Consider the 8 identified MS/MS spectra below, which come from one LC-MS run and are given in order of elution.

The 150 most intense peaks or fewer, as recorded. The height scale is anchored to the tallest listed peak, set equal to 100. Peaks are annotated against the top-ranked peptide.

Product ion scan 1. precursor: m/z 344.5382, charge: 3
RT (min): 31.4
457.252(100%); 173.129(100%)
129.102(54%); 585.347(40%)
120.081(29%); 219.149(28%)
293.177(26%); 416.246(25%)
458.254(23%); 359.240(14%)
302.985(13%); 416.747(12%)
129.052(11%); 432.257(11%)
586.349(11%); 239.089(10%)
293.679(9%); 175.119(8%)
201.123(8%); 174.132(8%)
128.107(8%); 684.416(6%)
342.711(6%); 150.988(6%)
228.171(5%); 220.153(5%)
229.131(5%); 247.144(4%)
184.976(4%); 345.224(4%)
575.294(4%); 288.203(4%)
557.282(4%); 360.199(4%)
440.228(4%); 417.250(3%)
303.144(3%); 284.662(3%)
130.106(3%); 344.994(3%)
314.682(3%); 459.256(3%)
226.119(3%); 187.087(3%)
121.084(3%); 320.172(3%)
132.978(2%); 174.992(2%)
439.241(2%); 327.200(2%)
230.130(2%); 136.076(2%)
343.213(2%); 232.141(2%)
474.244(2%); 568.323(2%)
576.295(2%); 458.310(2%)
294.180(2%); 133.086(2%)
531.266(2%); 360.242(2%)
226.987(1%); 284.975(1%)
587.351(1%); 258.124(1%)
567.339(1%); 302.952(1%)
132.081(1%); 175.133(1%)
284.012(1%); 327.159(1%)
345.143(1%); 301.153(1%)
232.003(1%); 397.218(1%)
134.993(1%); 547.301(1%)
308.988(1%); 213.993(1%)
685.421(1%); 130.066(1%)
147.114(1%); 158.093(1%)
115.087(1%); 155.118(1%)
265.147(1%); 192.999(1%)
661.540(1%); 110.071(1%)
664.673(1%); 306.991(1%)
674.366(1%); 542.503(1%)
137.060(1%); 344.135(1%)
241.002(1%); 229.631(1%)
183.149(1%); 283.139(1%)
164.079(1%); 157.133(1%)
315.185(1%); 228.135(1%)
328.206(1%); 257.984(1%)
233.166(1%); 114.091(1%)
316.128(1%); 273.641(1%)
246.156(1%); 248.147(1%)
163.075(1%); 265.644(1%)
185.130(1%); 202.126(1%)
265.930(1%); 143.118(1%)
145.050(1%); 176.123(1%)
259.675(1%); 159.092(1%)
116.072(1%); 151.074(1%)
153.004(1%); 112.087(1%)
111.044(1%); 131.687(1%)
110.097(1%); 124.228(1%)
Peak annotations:
y1 +R 175.119
y2 +G 232.141
y3 +Q 360.199
y4 +P 457.252
y4++ 229.131
y5 +K 585.347
y5++ 293.177
y6 +V 684.416
y6++ 342.711
y7++ +F 416.246
b2 +SI 201.123
y1-NH3 158.093
y4-H2O 439.241
y4-NH3 440.228
y5-NH3 568.323
y5-NH3++ 284.662
a2 173.129
internal-FV-CO 219.149
internal-PQ 226.119
internal-VK 228.171
internal-FV 247.144
internal-PQG 283.139
immonium R-NH3 112.087
immonium F 120.081
immonium F 13C 121.084
a2 13C 174.132
y1 13C 176.123
b2 13C 202.126
internal-FV-CO 13C 220.153
y4++ 13C 229.631
internal-FV 13C 248.147
y5++ 13C 293.679
y5++ 13C2 294.180
y6++ 13C 343.213
y7++ 13C 416.747
y7++ 13C2 417.250
y4 13C 458.254
y4 13C2 459.256
y5 13C 586.349
y5 13C2 587.351
y6 13C 685.421
ID: SIFVKPQGR - secure, 99%

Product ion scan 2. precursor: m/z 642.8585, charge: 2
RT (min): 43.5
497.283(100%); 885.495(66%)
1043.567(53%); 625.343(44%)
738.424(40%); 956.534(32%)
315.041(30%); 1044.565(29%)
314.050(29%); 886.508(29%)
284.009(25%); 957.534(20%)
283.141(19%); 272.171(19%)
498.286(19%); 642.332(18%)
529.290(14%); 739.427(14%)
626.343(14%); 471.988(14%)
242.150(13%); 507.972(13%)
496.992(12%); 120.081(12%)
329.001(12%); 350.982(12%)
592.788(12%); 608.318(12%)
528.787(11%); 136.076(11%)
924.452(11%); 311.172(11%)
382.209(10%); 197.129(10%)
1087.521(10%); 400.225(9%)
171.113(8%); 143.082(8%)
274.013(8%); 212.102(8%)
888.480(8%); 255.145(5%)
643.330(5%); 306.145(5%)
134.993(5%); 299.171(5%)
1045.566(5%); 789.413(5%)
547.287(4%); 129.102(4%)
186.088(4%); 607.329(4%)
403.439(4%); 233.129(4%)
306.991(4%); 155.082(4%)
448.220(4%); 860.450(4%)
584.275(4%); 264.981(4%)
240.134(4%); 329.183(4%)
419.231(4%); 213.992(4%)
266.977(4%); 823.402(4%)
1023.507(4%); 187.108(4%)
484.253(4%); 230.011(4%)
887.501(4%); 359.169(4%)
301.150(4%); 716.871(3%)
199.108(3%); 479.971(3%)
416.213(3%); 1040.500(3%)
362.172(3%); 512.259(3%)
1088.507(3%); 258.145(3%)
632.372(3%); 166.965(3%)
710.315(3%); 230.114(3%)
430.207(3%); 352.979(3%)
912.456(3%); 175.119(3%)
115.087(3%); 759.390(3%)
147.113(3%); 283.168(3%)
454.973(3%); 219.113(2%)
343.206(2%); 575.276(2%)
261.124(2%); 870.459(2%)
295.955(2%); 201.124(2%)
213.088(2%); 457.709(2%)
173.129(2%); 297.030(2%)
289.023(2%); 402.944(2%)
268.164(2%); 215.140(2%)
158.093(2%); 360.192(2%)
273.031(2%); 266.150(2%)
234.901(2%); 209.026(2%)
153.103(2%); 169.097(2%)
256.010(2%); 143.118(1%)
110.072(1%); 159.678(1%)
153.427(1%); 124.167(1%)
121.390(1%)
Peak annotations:
y1 +R 175.119
y2 +P 272.171
y3 +A 343.206
y5 +PG 497.283
y6 +Q 625.343
y7 +L 738.424
y9 +AF 956.534
y10 +S 1043.567
y12++ +AV 607.329
b2 +AA 143.082
b3 +V 242.150
b4 +S 329.183
b5 +A 400.225
b6 +F 547.287
b9 +LQP 885.495
y1-NH3 158.093
y2-NH3 255.145
y6-NH3 608.318
b4-H2O 311.172
b5-H2O 382.209
a2 115.087
internal-AV-CO 143.118
internal-PG 155.082
internal-AP 169.097
internal-AV 171.113
internal-VS 187.108
internal-AF 219.113
internal-AVS-H2O 240.134
internal-AVS 258.145
internal-QPG 283.141
internal-SAF 306.145
internal-SAFL 419.231
immonium F 120.081
y5 13C 498.286
y6 13C 626.343
y7 13C 739.427
y9 13C 957.534
y10 13C 1044.565
y10 13C2 1045.566
ID: AAVSAFLQPGAPR - secure, 99%

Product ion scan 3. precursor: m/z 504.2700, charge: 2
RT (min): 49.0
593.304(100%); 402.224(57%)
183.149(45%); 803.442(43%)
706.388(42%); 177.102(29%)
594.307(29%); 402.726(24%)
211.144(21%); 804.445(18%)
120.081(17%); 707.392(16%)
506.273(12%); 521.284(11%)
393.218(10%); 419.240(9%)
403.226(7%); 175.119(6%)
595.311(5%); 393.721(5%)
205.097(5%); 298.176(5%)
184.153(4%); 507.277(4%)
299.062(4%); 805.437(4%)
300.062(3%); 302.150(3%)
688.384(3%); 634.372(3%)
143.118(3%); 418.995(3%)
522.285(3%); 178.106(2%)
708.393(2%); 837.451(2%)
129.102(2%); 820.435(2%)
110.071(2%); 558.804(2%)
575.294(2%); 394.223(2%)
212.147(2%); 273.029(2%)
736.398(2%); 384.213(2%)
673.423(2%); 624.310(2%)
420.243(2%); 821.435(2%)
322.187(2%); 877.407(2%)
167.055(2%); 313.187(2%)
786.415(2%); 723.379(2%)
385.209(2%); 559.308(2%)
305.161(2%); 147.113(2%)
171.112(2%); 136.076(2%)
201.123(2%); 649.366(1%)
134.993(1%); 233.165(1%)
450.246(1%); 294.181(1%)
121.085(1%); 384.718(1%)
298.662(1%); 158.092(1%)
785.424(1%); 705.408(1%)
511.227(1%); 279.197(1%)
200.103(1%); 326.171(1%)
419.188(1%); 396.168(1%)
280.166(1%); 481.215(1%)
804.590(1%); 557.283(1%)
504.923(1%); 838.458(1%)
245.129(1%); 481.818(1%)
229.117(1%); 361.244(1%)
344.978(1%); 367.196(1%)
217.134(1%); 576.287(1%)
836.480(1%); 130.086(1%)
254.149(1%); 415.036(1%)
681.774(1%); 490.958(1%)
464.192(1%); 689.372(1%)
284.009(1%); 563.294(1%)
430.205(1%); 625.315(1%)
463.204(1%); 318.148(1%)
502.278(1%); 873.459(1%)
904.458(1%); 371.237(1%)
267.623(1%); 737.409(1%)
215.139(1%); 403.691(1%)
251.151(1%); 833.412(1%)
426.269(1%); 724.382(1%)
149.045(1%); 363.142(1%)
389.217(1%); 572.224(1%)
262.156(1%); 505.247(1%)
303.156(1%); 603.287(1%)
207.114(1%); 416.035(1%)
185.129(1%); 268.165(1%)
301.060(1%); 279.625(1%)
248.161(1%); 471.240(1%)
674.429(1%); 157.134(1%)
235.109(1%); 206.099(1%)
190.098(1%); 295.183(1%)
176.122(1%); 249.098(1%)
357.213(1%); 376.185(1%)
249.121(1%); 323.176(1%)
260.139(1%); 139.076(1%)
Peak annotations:
y1 +R 175.119
y2 +F 322.187
y3 +P 419.240
y4 +S 506.273
y5 +S 593.304
y6 +L 706.388
y7 +P 803.442
y7++ 402.224
b2 +GF 205.097
b3 +P 302.150
b8 833.412
y1-NH3 158.092
y2-NH3 305.161
y4-NH3++ 245.129
y5-H2O 575.294
y6-H2O 688.384
y7-H2O 785.424
y7-NH3 786.415
y7-H2O++ 393.218
a2 177.102
internal-PL-CO 183.149
internal-LS 201.123
internal-PL 211.144
internal-PLS-H2O 280.166
internal-PLS 298.176
internal-PLSS 385.209
immonium F 120.081
immonium F 13C 121.085
y1 13C 176.122
a2 13C 178.106
internal-PL-CO 13C 184.153
b2 13C 206.099
internal-PL 13C 212.147
b3 13C 303.156
y7-H2O++ 13C 393.721
y7-H2O++ 13C2 394.223
y7++ 13C 402.726
y7++ 13C2 403.226
y3 13C 420.243
y4 13C 507.277
y5 13C 594.307
y5 13C2 595.311
y6 13C 707.392
y6 13C2 708.393
y7 13C 804.445
ID: GFPLSSPFR - secure, 99%

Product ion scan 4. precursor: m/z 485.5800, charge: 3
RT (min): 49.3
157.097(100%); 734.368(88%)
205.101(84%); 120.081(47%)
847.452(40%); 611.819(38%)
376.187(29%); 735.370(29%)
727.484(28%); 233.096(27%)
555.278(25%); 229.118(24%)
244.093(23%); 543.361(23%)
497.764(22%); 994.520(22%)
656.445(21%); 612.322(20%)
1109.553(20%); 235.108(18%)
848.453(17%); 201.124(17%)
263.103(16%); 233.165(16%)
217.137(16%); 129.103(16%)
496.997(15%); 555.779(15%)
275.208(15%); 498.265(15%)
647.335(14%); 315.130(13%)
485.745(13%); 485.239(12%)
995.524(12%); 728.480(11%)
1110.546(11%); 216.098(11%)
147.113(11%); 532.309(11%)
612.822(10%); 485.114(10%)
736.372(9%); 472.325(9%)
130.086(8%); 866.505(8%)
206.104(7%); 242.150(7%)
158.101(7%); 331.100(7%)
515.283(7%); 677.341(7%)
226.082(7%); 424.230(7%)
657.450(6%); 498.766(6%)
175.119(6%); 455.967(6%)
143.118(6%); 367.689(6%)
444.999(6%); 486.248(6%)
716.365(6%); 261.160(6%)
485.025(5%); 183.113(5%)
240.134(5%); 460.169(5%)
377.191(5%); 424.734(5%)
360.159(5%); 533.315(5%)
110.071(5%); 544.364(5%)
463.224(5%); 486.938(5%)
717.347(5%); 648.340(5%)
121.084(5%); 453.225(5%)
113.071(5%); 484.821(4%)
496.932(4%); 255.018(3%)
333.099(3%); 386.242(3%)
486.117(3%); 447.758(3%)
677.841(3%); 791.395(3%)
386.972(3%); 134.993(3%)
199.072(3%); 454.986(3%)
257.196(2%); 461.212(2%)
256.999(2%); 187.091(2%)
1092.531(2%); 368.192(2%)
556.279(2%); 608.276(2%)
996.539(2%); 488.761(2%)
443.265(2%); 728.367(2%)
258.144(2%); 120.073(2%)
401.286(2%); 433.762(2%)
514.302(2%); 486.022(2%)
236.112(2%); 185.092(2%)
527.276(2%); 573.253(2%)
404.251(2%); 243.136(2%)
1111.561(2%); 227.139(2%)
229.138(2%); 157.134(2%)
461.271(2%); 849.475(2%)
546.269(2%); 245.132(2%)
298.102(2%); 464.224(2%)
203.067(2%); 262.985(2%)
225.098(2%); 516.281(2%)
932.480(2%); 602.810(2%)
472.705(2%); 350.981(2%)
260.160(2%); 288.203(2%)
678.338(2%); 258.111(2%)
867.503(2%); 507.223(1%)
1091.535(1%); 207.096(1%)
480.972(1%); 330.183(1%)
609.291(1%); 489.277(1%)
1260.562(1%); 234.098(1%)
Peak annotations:
y1 +K 147.113
y2 +K 275.208
y3 +E 404.251
y4 +Q 532.309
y5 +D 647.335
y6 +S 734.368
y6++ 367.689
y7 +L 847.452
y7++ 424.230
y8 +F 994.520
y8++ 497.764
y9 +D 1109.553
y9++ 555.278
y10++ +L 611.819
y11++ +M 677.341
b2 +TM 233.096
b5 +LDF 608.276
y1-H2O 129.103
y1-NH3 130.086
y2-H2O 257.196
y3-H2O 386.242
y4-H2O 514.302
y4-NH3 515.283
y4-NH3++ 258.144
y6-NH3 717.347
y8-H2O++ 488.761
y9-H2O 1091.535
y9-NH3 1092.531
y9-H2O++ 546.269
y10-H2O++ 602.810
a2 205.101
internal-LS-H2O 183.113
internal-LS 201.124
internal-SD 203.067
internal-DQ-CO 216.098
internal-ML-CO 217.137
internal-LD 229.118
internal-FL-CO 233.165
internal-DF-CO 235.108
internal-DQ 244.093
internal-ML 245.132
internal-QE 258.111
internal-FL 261.160
internal-DF 263.103
internal-MLD 360.159
internal-LDF 376.187
internal-SDQE 460.169
immonium F 120.081
immonium F 13C 121.084
a2 13C 206.104
b2 13C 234.098
internal-DF-CO 13C 236.112
y6++ 13C 368.192
internal-LDF 13C 377.191
y7++ 13C 424.734
y8++ 13C 498.265
y8++ 13C2 498.766
y4 13C 533.315
y9++ 13C 555.779
y9++ 13C2 556.279
y10++ 13C 612.322
y10++ 13C2 612.822
y5 13C 648.340
y11++ 13C 677.841
y11++ 13C2 678.338
y6 13C 735.370
y6 13C2 736.372
y7 13C 848.453
y8 13C 995.524
ID: TMLDFLSDQEKK - secure, 99%

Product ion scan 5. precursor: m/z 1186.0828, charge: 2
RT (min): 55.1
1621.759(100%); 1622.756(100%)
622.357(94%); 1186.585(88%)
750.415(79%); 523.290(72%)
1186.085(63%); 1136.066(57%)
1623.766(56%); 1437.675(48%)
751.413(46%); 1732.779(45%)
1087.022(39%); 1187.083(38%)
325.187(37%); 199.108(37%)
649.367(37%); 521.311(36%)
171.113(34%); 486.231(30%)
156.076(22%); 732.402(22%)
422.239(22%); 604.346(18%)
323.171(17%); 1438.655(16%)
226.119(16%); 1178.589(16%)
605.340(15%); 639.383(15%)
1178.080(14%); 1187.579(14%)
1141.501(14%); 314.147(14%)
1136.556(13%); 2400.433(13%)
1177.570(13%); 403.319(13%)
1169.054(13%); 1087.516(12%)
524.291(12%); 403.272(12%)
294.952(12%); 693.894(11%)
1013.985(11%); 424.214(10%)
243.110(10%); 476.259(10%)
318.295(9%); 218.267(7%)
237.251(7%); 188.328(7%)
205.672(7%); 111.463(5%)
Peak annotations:
y1 +H 156.076
y2 +S 243.110
y3 +A 314.147
y5 +TA 486.231
y14 1437.675
y16 +PS 1621.759
y21++ 1087.022
b2 +TP 199.108
b4 +PQ 424.214
b5 +V 523.290
b6 +V 622.357
b7 +Q 750.415
y17-NH3 1732.779
b6-H2O 604.346
b6-NH3 605.340
b7-H2O 732.402
a2 171.113
prec-NH3++ 1177.570
prec++ 1186.085
internal-PQ 226.119
internal-PPQ 323.171
internal-PQV 325.187
internal-PPQV 422.239
internal-PPQVV 521.311
internal-PPQVVQ 649.367
b5 13C 524.291
b7 13C 751.413
y21++ 13C 1087.516
prec-NH3++ 13C 1178.080
prec-NH3++ 13C2 1178.589
prec++ 13C 1186.585
prec++ 13C2 1187.083
prec++ 13C3 1187.579
y16 13C 1622.756
y16 13C2 1623.766
ID: TPPQVVQPSPSLSTFFGDTAASH - probable, 90%

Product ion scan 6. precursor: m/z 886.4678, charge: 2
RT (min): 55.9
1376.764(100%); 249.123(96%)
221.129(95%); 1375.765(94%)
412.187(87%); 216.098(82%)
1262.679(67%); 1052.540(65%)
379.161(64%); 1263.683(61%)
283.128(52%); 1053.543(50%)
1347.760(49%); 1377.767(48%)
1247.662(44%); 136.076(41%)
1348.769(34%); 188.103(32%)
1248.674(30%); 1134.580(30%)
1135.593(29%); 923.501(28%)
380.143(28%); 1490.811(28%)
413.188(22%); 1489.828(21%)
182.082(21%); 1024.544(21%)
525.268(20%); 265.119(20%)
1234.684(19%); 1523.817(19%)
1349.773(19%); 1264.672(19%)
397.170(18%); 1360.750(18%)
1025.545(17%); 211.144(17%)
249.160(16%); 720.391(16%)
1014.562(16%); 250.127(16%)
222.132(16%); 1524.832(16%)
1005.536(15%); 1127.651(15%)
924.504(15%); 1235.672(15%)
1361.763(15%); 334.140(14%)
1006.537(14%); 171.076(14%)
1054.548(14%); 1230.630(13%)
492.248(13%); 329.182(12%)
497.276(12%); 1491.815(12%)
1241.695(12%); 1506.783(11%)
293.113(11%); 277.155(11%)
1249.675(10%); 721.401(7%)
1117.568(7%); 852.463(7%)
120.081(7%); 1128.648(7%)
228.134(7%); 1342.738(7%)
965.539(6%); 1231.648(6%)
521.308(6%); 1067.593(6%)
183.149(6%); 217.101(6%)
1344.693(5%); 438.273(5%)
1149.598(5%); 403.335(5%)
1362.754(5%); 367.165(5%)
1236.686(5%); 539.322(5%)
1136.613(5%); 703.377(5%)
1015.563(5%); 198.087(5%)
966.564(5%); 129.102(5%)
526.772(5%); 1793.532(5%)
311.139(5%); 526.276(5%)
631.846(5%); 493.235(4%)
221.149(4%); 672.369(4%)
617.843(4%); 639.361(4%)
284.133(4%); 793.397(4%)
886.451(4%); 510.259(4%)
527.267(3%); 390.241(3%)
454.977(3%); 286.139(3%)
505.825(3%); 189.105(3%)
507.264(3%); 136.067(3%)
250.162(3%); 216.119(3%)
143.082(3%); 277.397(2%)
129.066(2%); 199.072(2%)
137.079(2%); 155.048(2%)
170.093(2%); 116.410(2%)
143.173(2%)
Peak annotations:
y1 +Y 182.082
y2 +T 283.128
y3 +N 397.170
y4 +I 510.259
y6 +PL 720.391
y8 +RE 1005.536
y9 +E 1134.580
y10 +I 1247.662
y11 +I 1360.750
y12 +Y 1523.817
b2 +TF 249.123
b3 +Y 412.187
b4 +I 525.268
b7 +IER 923.501
b8 +E 1052.540
b8++ 526.772
b9 +P 1149.598
b10 +L 1262.679
b10++ 631.846
b11 +I 1375.765
b12 +N 1489.828
y2-H2O 265.119
y3-H2O 379.161
y3-NH3 380.143
y4-H2O 492.248
y4-NH3 493.235
y6-NH3 703.377
y9-NH3 1117.568
y10-NH3 1230.630
y11-H2O 1342.738
y11-NH3++ 672.369
y12-NH3 1506.783
b4-H2O 507.264
a2 221.129
a4 497.276
a8 1024.544
a10 1234.684
internal-PL-CO 183.149
internal-NT-CO 188.103
internal-NT-H2O 198.087
internal-PL 211.144
internal-NT 216.098
internal-IN 228.134
internal-YI-CO 249.160
internal-YI 277.155
internal-FY 311.139
internal-INT 329.182
internal-YII 390.241
internal-PLIN 438.273
internal-PLINT 539.322
immonium F 120.081
immonium Y 136.076
immonium Y 13C 137.079
internal-NT-CO 13C 189.105
internal-NT 13C 217.101
a2 13C 222.132
b2 13C 250.127
internal-YI-CO 13C 250.162
y2 13C 284.133
b3 13C 413.188
b4 13C 526.276
y6 13C 721.401
b7 13C 924.504
y8 13C 1006.537
a8 13C 1025.545
b8 13C 1053.543
b8 13C2 1054.548
y10 13C 1248.674
y10 13C2 1249.675
b10 13C 1263.683
y11 13C 1361.763
b11 13C 1376.764
b11 13C2 1377.767
y12 13C 1524.832
ID: TFYIIEREPLINTY - secure, 99%

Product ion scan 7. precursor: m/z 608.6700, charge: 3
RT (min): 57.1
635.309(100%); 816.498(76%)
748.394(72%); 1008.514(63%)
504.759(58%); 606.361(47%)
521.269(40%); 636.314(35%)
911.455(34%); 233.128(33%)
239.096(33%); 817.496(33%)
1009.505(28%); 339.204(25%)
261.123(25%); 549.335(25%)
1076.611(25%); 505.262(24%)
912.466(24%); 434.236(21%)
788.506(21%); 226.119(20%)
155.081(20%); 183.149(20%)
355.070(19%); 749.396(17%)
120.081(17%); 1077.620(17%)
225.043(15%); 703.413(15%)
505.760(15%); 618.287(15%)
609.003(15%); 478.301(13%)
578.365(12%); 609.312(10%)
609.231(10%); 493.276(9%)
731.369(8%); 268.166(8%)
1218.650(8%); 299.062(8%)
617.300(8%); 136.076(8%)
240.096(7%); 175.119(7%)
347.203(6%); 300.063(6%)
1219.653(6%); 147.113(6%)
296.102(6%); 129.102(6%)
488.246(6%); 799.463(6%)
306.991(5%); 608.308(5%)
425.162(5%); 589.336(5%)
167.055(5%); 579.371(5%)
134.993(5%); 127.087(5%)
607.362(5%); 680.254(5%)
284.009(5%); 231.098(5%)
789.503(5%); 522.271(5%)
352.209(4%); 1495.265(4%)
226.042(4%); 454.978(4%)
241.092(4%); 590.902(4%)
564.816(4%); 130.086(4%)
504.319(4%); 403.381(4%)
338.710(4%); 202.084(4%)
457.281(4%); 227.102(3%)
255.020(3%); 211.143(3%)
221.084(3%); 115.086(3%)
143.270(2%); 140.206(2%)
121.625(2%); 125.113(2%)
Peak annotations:
y1 +R 175.119
y3 +AT 347.203
y4 +S 434.236
y5 +S 521.269
y6 +N 635.309
y7 +I 748.394
y8 +Y 911.455
y9 +P 1008.514
y9++ 504.759
y11 +PL 1218.650
b2 +GP 155.081
b3 +L 268.166
b5 +PQ 493.276
b6 +L 606.361
b7 +P 703.413
b8 +L 816.498
b10 +PY 1076.611
y6-H2O 617.300
y6-NH3 618.287
y7-NH3 731.369
b6-NH3 589.336
b8-NH3 799.463
a2 127.087
a6 578.365
a8 788.506
internal-PL-CO 183.149
internal-NS 202.084
internal-PL 211.143
internal-PQ 226.119
internal-PY-CO 233.128
internal-PY 261.123
internal-LPQ 339.204
immonium Y 136.076
y9++ 13C 505.262
y9++ 13C2 505.760
y5 13C 522.271
a6 13C 579.371
b6 13C 607.362
y6 13C 636.314
y7 13C 749.396
a8 13C 789.503
b8 13C 817.496
y8 13C 912.466
b10 13C 1077.620
y11 13C 1219.653
ID: GPLPQLPLPYINSSATR - secure, 99%

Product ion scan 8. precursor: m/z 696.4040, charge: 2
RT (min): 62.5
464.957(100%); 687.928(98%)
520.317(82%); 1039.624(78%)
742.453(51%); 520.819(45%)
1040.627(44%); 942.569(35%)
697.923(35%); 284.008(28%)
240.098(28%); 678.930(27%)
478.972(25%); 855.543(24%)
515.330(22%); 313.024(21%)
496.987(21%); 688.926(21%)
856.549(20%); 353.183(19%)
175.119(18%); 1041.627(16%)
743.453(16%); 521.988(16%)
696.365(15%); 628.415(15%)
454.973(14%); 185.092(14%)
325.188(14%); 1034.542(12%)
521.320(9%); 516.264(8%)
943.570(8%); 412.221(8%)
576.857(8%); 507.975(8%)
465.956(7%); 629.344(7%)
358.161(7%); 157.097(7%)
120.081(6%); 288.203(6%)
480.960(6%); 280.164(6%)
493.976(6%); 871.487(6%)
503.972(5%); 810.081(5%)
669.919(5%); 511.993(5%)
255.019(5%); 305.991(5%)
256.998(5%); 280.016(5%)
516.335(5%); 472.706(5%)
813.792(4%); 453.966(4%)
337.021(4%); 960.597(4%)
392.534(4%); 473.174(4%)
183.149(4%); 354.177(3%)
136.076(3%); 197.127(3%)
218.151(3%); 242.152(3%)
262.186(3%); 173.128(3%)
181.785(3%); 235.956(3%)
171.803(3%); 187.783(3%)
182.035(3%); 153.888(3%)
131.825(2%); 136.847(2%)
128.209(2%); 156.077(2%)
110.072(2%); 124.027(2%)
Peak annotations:
y1 +R 175.119
y2 +L 288.203
y4 +NL 515.330
y5 +I 628.415
y6 +N 742.453
y7 +L 855.543
y8 +S 942.569
y9 +P 1039.624
y9++ 520.317
y10++ +L 576.857
b2 +[Gln->pyro-Glu]-QQ 240.098
b3 +L 353.183
a3 325.188
internal-PS-CO 157.097
internal-PS 185.092
internal-QL 242.152
internal-PSLN 412.221
y4 13C 516.335
y9++ 13C 520.819
y9++ 13C2 521.320
y6 13C 743.453
y7 13C 856.549
y8 13C 943.570
y9 13C 1040.627
y9 13C2 1041.627
ID: [Gln->pyro-Glu]-QQLPSLNINLLR - secure, 99%

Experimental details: The sample was obtained from Homo sapiens. Which fragmentation method? HCD.